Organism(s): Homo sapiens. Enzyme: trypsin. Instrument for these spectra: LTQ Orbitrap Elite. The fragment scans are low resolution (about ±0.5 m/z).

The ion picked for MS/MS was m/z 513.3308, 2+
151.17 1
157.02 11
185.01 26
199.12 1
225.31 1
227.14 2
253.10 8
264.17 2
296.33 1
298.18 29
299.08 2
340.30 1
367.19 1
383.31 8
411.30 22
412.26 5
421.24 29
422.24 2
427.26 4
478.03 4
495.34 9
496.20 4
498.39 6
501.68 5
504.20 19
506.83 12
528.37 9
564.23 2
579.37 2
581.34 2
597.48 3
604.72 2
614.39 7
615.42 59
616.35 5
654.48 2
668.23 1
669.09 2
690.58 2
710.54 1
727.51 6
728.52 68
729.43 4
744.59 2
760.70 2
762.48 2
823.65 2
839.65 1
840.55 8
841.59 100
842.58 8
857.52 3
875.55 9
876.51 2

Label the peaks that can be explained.
151.17 = y1; 185.01 = b2; 298.18 = b3; 383.31 = a4; 411.30 = b4; 412.26 = b4 iso1; 421.24 = y7 2+; 427.26 = y3; 478.03 = y8 2+; 498.39 = b5; 504.20 = precursor-H2O 2+; 528.37 = y4; 597.48 = y5-H2O; 615.42 = y5; 616.35 = y5 iso1; 728.52 = y6; 729.43 = y6 iso1; 762.48 = b7; 841.59 = y7; 842.58 = y7 iso1; 857.52 = b8-H2O; 875.55 = b8; 876.51 = b8 iso1

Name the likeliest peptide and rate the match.
ALLLSTYIK[+4.0251]
ID confidence: 0.99

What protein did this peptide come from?
AP-2 complex subunit alpha-1 (AP2A1, O95782), residues 539 to 547 (shared; other genes: 1).

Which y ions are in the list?
y1, y3, y4, y5, y6, y7 and y8.

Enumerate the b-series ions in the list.
b2, b3, b4, b5, b7 and b8.

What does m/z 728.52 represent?
The peak at m/z 728.52 is assigned to y6, which represents the last 6 residues (LSTYIK), charge 1+.